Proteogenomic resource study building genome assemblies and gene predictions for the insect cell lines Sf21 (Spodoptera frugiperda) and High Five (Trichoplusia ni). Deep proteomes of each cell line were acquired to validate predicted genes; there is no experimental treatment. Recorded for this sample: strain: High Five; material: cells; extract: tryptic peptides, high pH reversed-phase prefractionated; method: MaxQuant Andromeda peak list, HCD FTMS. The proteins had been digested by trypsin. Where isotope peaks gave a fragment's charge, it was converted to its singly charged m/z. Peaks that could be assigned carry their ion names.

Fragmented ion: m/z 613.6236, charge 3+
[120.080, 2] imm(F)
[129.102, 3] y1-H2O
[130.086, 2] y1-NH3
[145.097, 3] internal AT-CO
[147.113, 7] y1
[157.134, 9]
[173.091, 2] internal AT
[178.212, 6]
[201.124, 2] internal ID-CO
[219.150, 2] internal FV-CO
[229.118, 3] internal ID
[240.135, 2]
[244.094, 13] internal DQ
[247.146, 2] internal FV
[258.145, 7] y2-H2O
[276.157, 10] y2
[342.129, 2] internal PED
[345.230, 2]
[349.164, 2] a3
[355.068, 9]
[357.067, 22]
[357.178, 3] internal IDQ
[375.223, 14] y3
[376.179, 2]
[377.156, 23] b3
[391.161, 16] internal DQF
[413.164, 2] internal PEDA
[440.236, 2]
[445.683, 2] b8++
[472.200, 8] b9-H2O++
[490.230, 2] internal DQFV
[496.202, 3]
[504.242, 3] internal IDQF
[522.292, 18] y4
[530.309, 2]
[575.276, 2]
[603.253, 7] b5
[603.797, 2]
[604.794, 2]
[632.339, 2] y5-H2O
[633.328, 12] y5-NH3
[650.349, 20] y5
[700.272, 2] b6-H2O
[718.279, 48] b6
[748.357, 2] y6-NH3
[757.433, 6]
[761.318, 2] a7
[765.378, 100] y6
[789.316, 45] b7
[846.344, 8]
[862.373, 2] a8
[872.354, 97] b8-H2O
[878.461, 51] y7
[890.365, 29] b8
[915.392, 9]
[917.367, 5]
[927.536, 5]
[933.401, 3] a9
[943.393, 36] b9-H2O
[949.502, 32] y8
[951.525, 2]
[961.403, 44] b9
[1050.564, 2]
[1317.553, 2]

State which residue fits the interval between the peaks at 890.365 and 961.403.
A difference of 71.038 is observed; it matches alanine (A), residue mass 71.037.

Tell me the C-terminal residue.
Lysine, symbol K.

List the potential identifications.
[-17.0265]-QQHPEDATAIDQFVEK
Conf.: 99%